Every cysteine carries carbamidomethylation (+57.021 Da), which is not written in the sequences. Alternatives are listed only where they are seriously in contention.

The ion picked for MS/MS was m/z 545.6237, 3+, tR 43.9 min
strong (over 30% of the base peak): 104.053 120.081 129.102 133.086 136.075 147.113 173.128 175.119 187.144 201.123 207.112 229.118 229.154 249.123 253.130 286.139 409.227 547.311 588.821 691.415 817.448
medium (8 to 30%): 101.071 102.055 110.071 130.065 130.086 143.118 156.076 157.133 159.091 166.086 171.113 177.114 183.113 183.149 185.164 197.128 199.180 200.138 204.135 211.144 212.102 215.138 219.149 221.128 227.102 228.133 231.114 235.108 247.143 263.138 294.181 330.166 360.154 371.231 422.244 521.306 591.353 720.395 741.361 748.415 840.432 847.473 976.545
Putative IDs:
1) IDMVPPLSLDGGHVGK - 90%
PTMs: none; Molecular formula: C72H119N19O22S; Monoisotopic mass: 1633.8498 Da; Precursor mass error: -0.3 ppm; Share of listed intensity explained: 18%; Bond coverage: 5 of 15
Explained peaks: 147.113: y(1); 204.135: y(2); 588.821: y(12)++; 229.118: b(2); 360.154: b(3); 129.102: y(1)-H2O; 130.086: y(1)-NH3; 201.123: a(2); 104.053: M immonium; 110.071: H immonium

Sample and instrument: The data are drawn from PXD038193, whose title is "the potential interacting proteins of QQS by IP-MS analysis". The sample originates from Arabidopsis thaliana. Recorded for this sample: material: anthers; time: flower stage 12-15; genotype: QQS overexpression (35S:QQS-Flag); extract: anti-FLAG immunoprecipitation. Proteolytic enzyme: trypsin. The peptide ions were fragmented by HCD; the mass spectrometer was LTQ.